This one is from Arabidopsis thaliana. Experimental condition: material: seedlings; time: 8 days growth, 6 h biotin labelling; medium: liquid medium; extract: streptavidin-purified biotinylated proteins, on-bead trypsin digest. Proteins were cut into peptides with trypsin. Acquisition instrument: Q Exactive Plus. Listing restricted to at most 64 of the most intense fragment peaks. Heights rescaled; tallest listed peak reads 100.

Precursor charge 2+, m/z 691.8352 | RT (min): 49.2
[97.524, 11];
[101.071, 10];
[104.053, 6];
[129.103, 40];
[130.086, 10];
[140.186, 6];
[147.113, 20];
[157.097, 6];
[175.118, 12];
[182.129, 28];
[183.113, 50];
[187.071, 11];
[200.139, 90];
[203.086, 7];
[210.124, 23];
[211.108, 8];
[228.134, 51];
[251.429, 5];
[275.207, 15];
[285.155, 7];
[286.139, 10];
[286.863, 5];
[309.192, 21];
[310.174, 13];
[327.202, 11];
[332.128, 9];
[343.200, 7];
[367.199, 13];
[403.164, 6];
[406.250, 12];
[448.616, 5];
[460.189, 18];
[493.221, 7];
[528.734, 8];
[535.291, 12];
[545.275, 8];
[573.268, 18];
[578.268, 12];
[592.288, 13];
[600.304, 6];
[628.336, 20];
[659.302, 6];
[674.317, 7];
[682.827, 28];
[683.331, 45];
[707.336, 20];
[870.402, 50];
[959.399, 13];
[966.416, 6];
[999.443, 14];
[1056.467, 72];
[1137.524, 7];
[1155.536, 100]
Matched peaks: 147.113 y1+ +K | 275.207 y2+ +K | 406.250 y3+ +M | 535.291 y4+ +E | 707.336 y6+ +GD | 870.402 y7+ +Y | 999.443 y8+ +E | 1056.467 y9+ +G | 528.734 y9++ | 1155.536 y10+ +V | 578.268 y10++ | 228.134 b2+ +QV | 327.202 b3+ +V | 129.103 y1-H2O+ | 130.086 y1-NH3+ | 1137.524 y10-H2O+ | 210.124 b2-H2O+ | 211.108 b2-NH3+ | 309.192 b3-H2O+ | 310.174 b3-NH3+ | 367.199 b4-NH3+ | 659.302 b6-NH3+ | 101.071 a1+ | 200.139 a2+ | 682.827 prec-H2O++ | 157.097 internal-VG | 187.071 internal-GE | 286.139 internal-VGE | 104.053 M immonium | 683.331 prec-H2O++ 13C
Suggested sequence: QVVGEYGDEMKK
Confidence in the match: 99%
PTMs: none | Theoretical neutral mass: 1381.6548 Da | Precursor error: +0.8 ppm | Explained intensity: 73% | Neutral mass: 1381.656 Da